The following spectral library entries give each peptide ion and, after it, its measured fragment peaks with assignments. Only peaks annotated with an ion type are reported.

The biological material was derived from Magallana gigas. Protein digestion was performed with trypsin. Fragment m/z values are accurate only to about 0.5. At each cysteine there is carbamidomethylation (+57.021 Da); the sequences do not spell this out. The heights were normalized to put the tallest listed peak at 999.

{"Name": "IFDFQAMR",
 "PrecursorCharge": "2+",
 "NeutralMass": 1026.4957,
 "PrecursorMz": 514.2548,
 "mz": [175.20,233.20,261.22,306.22,376.31,377.29,448.72,495.33,633.45,651.36,652.48,653.37,767.36,768.35,853.37,914.37,915.39],
 "ab": [30,239,188,34,122,115,150,71,32,75,249,43,999,243,32,110,27],
 "ion": ["y1","a2","b2","y2","b3","y3","y7-H2O^2+","a4","b5-H2O","b5","y5","y5 isotope","y6","y6 isotope","b7","y7","y7 isotope"]}
Assignment confidence: 99%

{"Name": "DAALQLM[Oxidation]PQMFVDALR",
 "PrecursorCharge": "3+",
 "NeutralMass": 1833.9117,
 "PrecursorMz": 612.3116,
 "mz": [258.16,371.27,474.30,499.24,538.90,549.36,558.40,573.32,574.41,584.35,594.35,669.05,681.43,720.27,733.04,739.29,759.37,760.39,789.57,825.02,851.39,1076.49],
 "ab": [99,124,175,124,999,77,142,291,81,95,232,323,167,369,432,75,406,88,307,191,175,113],
 "ion": ["b3","b4","y4","b5","y9^2+","b10-H2O^2+","b10^2+","y5","y5 isotope","a6","b6-H2O","y11^2+","b12^2+","y6","y12^2+","b13^2+","b7","b7 isotope","y13^2+","y14^2+","y7","y9"]}
Assignment confidence: 99%

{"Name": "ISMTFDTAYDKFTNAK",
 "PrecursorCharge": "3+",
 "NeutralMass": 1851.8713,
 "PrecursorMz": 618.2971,
 "mz": [551.88,579.85,711.04,761.65,818.15,827.17,861.62,870.67],
 "ab": [117,44,205,341,116,999,125,517],
 "ion": ["y14^3+","y10^2+","y12^2+ or b12^2+","y13^2+ or b13^2+","b14^2+ or y14-H2O^2+","y14^2+","y15-H2O^2+ or y15-NH3^2+","y15^2+"]}
Assignment confidence: 99%